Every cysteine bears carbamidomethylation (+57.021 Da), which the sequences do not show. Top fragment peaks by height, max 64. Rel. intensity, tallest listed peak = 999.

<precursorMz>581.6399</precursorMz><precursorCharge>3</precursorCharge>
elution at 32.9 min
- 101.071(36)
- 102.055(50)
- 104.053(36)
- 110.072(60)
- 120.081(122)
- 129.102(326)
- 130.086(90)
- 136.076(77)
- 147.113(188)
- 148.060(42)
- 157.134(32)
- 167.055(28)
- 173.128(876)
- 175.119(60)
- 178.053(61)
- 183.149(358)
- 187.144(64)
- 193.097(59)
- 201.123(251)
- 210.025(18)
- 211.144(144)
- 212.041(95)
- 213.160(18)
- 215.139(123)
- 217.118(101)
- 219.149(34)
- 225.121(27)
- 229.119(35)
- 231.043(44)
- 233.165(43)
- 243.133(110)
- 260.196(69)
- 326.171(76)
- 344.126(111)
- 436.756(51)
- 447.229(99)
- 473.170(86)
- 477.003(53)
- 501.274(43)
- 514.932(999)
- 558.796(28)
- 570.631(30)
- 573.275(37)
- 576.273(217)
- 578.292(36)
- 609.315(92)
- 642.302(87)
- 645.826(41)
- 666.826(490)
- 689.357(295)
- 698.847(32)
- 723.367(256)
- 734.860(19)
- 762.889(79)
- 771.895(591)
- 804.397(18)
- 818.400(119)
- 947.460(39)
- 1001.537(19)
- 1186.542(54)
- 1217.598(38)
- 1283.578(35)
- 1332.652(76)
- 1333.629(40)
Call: SIPIDTDEERPVMLK (0.99)
Modified residues: none | Mass error: +3.3 ppm | Share of listed intensity explained: 66% | Bond coverage: 9 of 14 | Taxon: Homo sapiens
Annotated peaks: {"E immonium": 102.055, "M immonium": 104.053, "y1-H2O": 129.102, "y1-NH3": 130.086, "y1": 147.113, "a2": 173.128, "internal IP-CO": 183.149, "b2": 201.123, "internal IP": 211.144, "internal ID": 229.119, "y2": 260.196, "internal PID": 326.171, "y7++": 436.756, "y8++": 501.274, "y13+++": 514.932, "y9++": 558.796, "y10++": 609.315, "y11++": 666.826, "y12++": 723.367, "y13-H2O++": 762.889, "y13++": 771.895, "y8": 1001.537, "y10": 1217.598, "y11": 1332.652}

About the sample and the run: Organism(s): Homo sapiens. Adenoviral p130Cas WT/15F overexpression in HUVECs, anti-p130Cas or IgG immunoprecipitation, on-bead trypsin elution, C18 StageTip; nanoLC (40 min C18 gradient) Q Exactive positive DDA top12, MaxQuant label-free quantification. Recorded for this sample: strain: HUVEC; material: endothelial cell lysate immunoprecipitate; method: nanoLC-MS/MS Q Exactive, label-free DDA. The peptide ions were fragmented by HCD.